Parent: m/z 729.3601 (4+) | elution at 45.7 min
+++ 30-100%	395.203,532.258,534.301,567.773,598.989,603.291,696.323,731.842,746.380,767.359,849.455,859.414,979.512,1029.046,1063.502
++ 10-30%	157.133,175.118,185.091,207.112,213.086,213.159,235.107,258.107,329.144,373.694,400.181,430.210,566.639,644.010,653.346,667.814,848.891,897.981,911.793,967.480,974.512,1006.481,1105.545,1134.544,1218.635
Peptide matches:
1. VLKEDGTTFGGLYAAGEAAGFGGGGVHGYR 0.99
Modifications: none
Precursor error: +2.3 ppm
Bond coverage: 15 of 29
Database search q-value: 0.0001
From protein: KsdD-like steroid dehydrogenase MSMEG_5835 (MSMEG_5835, A0R4H4)
Organism: Mycolicibacterium smegmatis
Neutral mass: 2913.411 Da
Fragment annotation:
- y1, 175.12
- y3, 395.20
- y4, 532.26
- y9, 859.41
- y9(2+), 430.21
- y10, 1006.48
- y11, 1063.50
- y12, 1134.54
- y12(2+), 567.77
- y13(2+), 603.29
- y14(2+), 667.81
- y15(2+), 696.32
- y16(2+), 731.84
- y17(2+), 767.36
- y18(2+), 848.89
- b2, 213.16
- b11, 1105.55
- b12, 1218.64
- internal YA-CO, 207.11
- internal YA, 235.11
- internal AGE, 258.11
- internal AAGE, 329.14

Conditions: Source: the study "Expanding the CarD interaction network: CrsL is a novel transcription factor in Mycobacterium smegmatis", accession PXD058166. The origin of the sample is Mycolicibacterium smegmatis. Recorded for this sample: material: cells; genotype: ApeB-FLAG; treatment: anhydrotetracycline induction; dose: 10 ng/mL anhydrotetracycline; time: stationary phase (24 h); medium: Middlebrook 7H9 with 0.2% glycerol and 0.05% Tween 80; extract: anti-FLAG immunoprecipitation eluate. Digestion: trypsin. The measurements used Orbitrap Fusion Lumos as the mass spectrometer and HCD for fragmentation.